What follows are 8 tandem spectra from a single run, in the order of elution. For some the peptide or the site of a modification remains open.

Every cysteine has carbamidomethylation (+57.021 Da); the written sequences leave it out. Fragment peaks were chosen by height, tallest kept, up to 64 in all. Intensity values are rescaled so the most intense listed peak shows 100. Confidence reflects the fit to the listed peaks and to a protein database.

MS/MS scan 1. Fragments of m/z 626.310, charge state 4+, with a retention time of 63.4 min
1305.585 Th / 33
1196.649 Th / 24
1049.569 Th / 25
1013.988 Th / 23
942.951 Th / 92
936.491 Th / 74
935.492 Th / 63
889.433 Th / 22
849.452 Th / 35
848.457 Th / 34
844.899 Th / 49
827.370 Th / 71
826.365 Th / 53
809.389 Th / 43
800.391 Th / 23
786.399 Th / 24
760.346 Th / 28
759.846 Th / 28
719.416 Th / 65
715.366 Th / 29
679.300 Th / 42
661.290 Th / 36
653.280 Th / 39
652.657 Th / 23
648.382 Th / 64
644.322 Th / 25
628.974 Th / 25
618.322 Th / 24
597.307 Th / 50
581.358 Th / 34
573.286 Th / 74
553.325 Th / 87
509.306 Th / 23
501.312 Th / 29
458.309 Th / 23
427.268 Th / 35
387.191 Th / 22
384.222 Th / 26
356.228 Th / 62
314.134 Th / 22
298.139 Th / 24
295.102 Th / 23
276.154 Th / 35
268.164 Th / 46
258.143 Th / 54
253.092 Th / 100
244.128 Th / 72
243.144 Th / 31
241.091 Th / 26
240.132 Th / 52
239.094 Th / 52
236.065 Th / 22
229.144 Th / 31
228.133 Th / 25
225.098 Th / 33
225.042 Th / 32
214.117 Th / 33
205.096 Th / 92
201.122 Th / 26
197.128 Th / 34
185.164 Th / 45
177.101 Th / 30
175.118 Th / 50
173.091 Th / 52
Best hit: not identified

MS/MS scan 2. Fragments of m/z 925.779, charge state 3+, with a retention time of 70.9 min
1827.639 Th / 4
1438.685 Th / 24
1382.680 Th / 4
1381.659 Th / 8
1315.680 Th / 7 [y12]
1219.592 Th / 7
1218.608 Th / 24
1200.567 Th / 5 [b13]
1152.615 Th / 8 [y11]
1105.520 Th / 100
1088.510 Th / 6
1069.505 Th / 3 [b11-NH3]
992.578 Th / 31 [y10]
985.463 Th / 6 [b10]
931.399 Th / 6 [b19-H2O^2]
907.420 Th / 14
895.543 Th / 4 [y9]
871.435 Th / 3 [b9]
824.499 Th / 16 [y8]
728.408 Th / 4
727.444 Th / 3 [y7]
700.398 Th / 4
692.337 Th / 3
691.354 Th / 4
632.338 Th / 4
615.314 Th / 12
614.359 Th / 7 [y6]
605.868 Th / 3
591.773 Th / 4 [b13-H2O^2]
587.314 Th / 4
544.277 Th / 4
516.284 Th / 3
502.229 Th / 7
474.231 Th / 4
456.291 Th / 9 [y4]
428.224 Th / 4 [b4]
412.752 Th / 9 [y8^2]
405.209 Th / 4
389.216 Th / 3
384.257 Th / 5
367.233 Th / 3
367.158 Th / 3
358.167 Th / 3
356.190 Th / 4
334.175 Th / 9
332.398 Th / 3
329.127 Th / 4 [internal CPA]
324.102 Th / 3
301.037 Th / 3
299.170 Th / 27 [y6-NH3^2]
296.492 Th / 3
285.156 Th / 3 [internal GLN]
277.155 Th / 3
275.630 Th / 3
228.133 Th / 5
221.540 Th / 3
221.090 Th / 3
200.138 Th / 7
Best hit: RVGDGDTGLNTGGMGAYCPAPLGTPALR isolated at M+1
Match probability: 0.90
Lower-ranked matches: n/a
Calculated mass: 2773.3276 Da
Taxon: Nitrospira moscoviensis

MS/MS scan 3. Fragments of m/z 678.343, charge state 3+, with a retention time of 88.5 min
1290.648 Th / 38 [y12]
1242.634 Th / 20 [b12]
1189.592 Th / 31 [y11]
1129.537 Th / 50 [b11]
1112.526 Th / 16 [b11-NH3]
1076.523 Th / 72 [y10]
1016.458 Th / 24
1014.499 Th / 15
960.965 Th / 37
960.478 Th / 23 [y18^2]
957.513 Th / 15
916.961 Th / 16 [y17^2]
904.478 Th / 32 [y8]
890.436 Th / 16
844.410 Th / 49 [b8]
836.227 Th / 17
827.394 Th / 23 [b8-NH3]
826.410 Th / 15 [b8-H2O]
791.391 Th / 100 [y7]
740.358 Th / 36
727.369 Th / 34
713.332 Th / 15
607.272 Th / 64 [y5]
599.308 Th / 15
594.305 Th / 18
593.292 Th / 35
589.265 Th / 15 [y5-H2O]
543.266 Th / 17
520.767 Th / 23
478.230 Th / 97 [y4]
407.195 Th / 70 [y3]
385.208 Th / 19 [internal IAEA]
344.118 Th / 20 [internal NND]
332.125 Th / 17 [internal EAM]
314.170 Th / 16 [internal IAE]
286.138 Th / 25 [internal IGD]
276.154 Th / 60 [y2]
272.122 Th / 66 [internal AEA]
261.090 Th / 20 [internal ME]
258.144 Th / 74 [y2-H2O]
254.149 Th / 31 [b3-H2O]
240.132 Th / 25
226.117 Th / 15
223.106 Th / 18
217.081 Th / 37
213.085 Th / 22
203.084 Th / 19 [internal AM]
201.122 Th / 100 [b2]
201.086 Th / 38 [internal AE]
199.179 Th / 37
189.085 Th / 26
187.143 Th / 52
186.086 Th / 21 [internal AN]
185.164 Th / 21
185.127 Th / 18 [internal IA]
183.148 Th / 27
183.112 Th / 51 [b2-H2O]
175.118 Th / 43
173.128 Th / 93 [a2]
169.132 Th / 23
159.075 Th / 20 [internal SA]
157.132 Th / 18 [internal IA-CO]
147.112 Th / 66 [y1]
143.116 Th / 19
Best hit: ISANNDKTIGDLIAEAMEK
Match probability: 0.99
Lower-ranked matches: n/a
Calculated mass: 2032.0147 Da
Taxon: Nitrospira moscoviensis

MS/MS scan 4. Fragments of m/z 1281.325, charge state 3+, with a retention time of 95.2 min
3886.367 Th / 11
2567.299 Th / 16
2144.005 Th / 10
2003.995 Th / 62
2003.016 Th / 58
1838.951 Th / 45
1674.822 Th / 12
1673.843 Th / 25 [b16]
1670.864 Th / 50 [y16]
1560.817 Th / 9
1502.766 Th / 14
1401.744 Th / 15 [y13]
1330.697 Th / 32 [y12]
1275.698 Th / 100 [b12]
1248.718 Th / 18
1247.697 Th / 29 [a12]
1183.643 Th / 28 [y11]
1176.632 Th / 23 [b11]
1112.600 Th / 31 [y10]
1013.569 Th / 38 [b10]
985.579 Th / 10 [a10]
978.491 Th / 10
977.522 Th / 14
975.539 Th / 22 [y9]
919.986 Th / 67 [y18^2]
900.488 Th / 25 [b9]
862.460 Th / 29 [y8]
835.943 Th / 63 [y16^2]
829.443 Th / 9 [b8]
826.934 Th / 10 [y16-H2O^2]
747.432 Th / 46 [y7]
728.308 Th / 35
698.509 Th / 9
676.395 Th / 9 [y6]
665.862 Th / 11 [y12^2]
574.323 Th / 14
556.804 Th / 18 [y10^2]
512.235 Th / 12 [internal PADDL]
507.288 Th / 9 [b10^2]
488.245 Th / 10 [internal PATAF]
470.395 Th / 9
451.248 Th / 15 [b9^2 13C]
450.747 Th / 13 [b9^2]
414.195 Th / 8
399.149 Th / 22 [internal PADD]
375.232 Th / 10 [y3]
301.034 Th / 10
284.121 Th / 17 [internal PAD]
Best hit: RGSITSVQAIYVPADDLTDPAPATAFAHLDATTVLSR isolated at M+1
Match probability: 0.99
Lower-ranked matches: n/a
Calculated mass: 3839.9694 Da
Taxon: Nitrospira moscoviensis

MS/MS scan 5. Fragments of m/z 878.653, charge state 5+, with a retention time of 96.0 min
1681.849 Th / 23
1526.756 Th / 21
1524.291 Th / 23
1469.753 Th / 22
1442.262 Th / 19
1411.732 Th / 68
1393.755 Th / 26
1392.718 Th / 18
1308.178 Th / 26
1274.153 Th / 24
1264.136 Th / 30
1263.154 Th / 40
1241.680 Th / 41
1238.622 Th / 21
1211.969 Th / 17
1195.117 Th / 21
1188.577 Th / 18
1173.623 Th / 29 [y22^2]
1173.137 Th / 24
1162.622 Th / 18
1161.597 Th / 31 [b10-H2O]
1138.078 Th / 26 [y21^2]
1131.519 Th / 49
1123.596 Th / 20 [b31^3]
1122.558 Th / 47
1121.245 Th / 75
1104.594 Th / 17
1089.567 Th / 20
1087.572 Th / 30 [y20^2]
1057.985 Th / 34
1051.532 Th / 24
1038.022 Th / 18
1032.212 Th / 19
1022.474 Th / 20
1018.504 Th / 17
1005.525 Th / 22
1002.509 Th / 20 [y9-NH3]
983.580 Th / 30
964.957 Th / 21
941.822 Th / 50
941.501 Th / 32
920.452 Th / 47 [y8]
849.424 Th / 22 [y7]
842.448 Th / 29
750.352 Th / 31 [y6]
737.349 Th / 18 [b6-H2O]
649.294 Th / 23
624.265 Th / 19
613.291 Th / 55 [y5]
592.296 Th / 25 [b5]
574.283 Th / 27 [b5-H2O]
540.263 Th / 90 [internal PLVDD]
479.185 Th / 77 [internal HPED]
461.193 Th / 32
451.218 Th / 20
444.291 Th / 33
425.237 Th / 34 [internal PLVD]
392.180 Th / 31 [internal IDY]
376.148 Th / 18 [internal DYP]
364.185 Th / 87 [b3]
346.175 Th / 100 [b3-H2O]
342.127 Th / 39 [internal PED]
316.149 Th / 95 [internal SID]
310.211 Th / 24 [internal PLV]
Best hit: LYSIDYPLVDDPSIHLTVATTRPETLLGDTAVAVHPEDPR isolated at M+2
Match probability: 0.90
Lower-ranked matches: n/a
Calculated mass: 4386.2383 Da
Taxon: Nitrospira moscoviensis

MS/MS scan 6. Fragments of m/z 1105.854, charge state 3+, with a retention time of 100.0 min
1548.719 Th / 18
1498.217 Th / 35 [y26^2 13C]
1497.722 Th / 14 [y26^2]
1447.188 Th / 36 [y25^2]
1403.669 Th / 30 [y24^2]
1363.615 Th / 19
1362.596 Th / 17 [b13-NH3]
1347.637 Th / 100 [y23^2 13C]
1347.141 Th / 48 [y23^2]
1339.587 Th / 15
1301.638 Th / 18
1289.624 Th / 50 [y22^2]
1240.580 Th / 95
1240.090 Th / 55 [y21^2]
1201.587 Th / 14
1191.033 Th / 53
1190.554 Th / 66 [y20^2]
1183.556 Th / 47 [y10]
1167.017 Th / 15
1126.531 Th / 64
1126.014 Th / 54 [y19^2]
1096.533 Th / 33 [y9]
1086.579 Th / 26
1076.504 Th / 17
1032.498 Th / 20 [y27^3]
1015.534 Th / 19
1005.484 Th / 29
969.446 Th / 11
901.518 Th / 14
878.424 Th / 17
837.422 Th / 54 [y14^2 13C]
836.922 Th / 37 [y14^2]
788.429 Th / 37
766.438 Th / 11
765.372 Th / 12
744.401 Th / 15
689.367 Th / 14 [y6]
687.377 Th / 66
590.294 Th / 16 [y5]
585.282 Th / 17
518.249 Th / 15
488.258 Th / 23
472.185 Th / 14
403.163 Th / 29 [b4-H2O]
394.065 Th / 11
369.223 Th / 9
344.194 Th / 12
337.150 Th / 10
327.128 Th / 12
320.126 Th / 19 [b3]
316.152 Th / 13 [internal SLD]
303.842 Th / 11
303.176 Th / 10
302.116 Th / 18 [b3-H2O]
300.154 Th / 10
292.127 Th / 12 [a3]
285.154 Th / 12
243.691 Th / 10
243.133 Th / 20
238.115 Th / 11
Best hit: SMTTSLDVVEGMQFDRGYISPYFVTNAER isolated at M+2
Match probability: 0.90
Lower-ranked matches: n/a
Calculated mass: 3312.5431 Da
Taxon: Nitrospira moscoviensis

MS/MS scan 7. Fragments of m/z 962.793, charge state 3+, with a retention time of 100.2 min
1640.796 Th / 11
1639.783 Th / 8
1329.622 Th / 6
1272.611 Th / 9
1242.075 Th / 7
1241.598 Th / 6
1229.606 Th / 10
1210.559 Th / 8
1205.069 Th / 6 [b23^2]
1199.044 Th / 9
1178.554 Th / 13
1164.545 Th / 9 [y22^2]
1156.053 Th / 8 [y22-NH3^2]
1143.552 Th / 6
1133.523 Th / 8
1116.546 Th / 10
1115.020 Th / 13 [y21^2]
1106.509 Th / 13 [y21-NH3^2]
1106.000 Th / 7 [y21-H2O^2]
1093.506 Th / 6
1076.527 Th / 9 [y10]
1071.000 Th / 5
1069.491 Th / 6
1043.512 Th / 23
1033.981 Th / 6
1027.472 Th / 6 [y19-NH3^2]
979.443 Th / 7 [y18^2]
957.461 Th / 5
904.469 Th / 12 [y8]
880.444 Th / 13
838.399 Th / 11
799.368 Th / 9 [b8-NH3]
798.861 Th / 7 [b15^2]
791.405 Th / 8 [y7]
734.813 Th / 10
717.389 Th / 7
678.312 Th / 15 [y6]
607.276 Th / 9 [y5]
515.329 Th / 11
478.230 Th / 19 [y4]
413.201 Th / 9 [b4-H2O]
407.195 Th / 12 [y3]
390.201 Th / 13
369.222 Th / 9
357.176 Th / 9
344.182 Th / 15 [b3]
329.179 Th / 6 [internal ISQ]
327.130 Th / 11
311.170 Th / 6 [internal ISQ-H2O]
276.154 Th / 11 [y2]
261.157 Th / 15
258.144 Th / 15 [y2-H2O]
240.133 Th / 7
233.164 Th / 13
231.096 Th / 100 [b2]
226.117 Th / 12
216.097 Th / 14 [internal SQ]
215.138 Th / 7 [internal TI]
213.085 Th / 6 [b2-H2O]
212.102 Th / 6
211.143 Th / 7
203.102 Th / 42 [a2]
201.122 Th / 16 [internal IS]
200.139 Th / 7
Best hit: TEISQVGTISANNDKTIGDLIAEAMEK, carrying a calcium ion in place of two protons (+37.947 Da) at an undetermined site
Match probability: 0.90
Lower-ranked matches: n/a
Taxon: Nitrospira moscoviensis

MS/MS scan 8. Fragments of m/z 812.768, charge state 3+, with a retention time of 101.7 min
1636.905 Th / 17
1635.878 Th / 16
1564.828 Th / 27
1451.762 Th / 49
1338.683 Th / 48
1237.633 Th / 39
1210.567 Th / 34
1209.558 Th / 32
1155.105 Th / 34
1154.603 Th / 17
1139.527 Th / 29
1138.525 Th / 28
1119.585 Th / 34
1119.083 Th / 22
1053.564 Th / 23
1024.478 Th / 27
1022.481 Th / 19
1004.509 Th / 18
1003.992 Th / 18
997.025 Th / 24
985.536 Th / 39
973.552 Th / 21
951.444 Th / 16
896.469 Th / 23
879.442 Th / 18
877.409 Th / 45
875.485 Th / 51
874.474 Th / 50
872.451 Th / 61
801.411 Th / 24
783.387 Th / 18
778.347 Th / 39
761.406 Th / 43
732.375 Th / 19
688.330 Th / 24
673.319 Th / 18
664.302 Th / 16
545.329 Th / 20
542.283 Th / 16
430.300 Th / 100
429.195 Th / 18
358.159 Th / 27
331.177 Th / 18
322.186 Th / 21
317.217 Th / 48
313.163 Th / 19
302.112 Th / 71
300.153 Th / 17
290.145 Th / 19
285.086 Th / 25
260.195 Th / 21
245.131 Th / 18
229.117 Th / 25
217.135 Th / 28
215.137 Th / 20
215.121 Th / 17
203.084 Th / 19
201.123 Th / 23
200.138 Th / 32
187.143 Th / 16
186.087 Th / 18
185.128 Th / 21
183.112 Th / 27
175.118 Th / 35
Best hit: not identified

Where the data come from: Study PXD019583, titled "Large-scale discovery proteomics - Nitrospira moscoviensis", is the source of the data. The sample is from Nitrospira moscoviensis. Deep discovery proteomics of the nitrite-oxidizing bacterium Nitrospira moscoviensis grown on nitrite in a membrane bioreactor, to confirm expression of a genome-scale metabolic model. A soluble/whole-cell protein digest was split into 8 high pH reversed-phase fractions, and a membrane protein fraction was digested with five protease schemes; each was injected in duplicate. Sample conditions: run type: fraction series; strain: M-1; genome: NZ_CP011801.1; material: cells; medium: NOB mineral salts medium with nitrite; setting: membrane bioreactor, steady state; extract: soluble protein fraction, high pH reversed-phase fractionated; fraction: high pH fraction 6. For digestion, trypsin was used. Acquisition was done on Q Exactive.